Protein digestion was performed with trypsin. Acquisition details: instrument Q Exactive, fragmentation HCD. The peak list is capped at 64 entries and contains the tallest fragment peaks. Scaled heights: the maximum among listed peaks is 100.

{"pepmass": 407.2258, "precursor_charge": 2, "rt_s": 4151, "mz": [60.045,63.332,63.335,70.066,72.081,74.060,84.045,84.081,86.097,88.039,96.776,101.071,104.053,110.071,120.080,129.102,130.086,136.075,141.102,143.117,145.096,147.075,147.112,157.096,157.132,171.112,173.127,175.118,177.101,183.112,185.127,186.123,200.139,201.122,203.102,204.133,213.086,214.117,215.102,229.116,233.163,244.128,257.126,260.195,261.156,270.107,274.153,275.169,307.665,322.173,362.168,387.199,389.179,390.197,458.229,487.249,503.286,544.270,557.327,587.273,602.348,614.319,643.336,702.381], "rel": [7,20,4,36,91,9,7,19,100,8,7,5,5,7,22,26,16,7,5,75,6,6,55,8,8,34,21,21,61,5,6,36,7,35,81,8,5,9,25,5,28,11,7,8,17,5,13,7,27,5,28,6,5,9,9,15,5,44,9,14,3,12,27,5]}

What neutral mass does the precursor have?
First m/z − 1.00728, then × 2: 812.437 Da.

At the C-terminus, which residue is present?
K, that is, lysine.

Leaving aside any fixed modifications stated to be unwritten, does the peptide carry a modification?
No modifications to list.

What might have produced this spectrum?
1. GLVGPDAGK	confident

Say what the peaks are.
imm(P) = 70.07; imm(V) = 72.08; imm(K-NH3) = 84.08; imm(L/I) = 86.10; imm(D) = 88.04; y1-H2O = 129.10; y1-NH3 = 130.09; a2 = 143.12; y1 = 147.11; internal VG = 157.10; b2 = 171.11; y2-H2O = 186.12; y2 = 204.13; internal PD = 213.09; y5++ = 244.13; internal GPD = 270.11; y3 = 275.17; y7++ = 322.17; y4 = 390.20; y5 = 487.25; y6 = 544.27; y7 = 643.34

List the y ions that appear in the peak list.
y1, y2, y3, y4, y5, y6 and y7.

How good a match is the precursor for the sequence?
The calculated m/z is 407.2269, so the error is -2.7 ppm.